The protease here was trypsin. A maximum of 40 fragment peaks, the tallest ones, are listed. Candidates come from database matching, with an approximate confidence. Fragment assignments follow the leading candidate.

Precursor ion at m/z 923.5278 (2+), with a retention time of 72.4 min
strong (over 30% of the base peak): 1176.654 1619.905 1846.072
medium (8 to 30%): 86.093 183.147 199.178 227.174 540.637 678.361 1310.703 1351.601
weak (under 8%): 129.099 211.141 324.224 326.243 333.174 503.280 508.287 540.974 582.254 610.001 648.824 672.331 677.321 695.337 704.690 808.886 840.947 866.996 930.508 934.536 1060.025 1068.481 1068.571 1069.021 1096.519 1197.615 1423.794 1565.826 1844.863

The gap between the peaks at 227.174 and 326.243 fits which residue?
The observed gap, 99.069, agrees with the residue mass of valine (V), 99.068.

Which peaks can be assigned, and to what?
y3 +GEK at 333.17, y5 +GL at 503.28, y10 at 1068.57, y11 +E at 1197.62, y12 +L at 1310.70, y13 +I at 1423.79, y15 +VP at 1619.91, y16 2+ +I at 867.00, b2 +II at 227.17, b3 +V at 326.24, a2 at 199.18, prec at 1846.07

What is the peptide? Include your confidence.
IIVPILESDHILGLGEK, probable, 90%

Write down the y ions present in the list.
y3, y5, y10, y11, y12, y13, y15 and y16.

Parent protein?
Alpha-glucosidase (CPM_1301, A0A1R4A805), residues 54 to 70 (other genes whose proteins hold it: 1).